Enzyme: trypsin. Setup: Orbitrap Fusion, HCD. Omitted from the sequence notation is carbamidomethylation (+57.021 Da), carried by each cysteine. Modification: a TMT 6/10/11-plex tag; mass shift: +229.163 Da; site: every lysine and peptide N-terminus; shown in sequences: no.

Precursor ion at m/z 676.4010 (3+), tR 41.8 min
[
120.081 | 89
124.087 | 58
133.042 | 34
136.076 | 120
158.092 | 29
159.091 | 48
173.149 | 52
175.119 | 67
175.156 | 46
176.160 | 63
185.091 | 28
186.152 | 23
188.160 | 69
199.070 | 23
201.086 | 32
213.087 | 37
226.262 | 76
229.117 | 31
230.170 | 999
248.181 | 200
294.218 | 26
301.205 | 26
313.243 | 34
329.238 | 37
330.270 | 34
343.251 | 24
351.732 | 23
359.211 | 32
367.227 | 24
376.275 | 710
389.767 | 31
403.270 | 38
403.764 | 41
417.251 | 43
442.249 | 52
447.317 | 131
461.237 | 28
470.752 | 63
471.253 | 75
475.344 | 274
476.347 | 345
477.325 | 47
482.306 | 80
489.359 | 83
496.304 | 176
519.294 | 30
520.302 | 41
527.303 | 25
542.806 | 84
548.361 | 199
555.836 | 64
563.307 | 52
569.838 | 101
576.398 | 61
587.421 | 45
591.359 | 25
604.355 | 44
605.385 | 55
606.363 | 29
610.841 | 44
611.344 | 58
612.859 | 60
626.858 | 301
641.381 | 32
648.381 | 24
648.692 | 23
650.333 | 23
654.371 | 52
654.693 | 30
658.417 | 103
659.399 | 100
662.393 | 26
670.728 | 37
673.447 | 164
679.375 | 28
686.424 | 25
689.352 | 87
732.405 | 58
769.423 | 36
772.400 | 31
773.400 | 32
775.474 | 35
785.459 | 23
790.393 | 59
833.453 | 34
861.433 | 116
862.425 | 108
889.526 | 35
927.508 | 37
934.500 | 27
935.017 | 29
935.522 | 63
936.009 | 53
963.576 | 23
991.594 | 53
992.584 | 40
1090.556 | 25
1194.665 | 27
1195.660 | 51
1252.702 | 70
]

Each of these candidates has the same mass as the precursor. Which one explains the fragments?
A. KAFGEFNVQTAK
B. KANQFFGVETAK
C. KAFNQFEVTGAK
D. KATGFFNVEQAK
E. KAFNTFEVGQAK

A fits best. Totals of matched b and y ions: 13 for A, 6 for B, 7 for C, 8 for D and 5 for E.

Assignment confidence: very high, 99%
Explained peaks: intact tag 230.170, y1 376.275, b7^2 626.858, y3 548.361, b5^2 496.304, y2 447.317, y4-H2O 658.417, b6^2 569.838, y4-NH3 659.399, F immonium 120.081, b7 1252.702, b5 991.594, b1 587.421, b3^2 403.270, p-NH3^3 670.728, y5 775.474, y6 889.526, b1^2 294.218